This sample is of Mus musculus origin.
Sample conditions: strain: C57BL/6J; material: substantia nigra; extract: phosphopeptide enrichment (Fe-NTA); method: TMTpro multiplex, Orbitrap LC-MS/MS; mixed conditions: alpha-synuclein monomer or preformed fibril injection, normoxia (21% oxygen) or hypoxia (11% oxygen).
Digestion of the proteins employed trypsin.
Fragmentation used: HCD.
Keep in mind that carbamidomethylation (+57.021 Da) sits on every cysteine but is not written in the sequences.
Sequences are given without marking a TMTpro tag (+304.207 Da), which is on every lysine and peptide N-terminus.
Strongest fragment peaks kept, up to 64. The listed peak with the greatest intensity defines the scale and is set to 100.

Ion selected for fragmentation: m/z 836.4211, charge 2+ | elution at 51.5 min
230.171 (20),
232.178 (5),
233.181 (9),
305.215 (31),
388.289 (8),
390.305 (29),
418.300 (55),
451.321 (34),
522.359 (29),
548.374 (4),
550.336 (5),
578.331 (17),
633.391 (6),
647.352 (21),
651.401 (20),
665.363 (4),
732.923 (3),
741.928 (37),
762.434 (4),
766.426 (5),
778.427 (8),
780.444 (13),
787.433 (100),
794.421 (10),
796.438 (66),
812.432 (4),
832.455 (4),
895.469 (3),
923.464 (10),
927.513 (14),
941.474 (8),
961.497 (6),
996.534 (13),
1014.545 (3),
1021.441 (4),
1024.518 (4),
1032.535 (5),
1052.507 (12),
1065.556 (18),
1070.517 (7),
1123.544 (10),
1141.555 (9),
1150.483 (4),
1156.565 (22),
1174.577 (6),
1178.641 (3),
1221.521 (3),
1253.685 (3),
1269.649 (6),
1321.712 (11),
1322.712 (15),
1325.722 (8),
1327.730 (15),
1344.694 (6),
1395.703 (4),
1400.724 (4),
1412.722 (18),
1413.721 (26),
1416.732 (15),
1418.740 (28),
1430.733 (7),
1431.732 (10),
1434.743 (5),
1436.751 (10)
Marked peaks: {"451.321": "y1 +K", "522.359": "y2 +A", "651.401": "y3 +E", "780.444": "y4 +E", "927.513": "y5 +F", "418.300": "b1 +I", "578.331": "b2 +C", "1021.441": "b5 +S(+79.97)FE", "1150.483": "b6 +E", "1221.521": "b7 +A", "633.391": "y3-H2O", "762.434": "y4-H2O", "996.534": "y6-H3PO4", "1156.565": "y7-H3PO4", "647.352": "b3-H3PO4", "794.421": "b4-H3PO4", "923.464": "b5-H3PO4", "1052.507": "b6-H3PO4", "1123.544": "b7-H3PO4", "390.305": "a1", "550.336": "a2", "787.433": "p-H3PO4++", "305.215": "cleaved tag"}
Suggested sequence: ICS(+79.97)FEEAK
Probability correct: 0.99
Molecular formula: C58[13C]14H117N12[15N]4O24PS
Precursor mass error: +2.4 ppm
Share of listed intensity explained: 51%
Cleavages seen: 7 of 7
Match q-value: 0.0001
Protein match: Serine/threonine-protein phosphatase 2B catalytic subunit beta isoform (Ppp3cb, P48453)
Position in protein: 477-484
Species: Mus musculus
Measured neutral mass: 1670.828 Da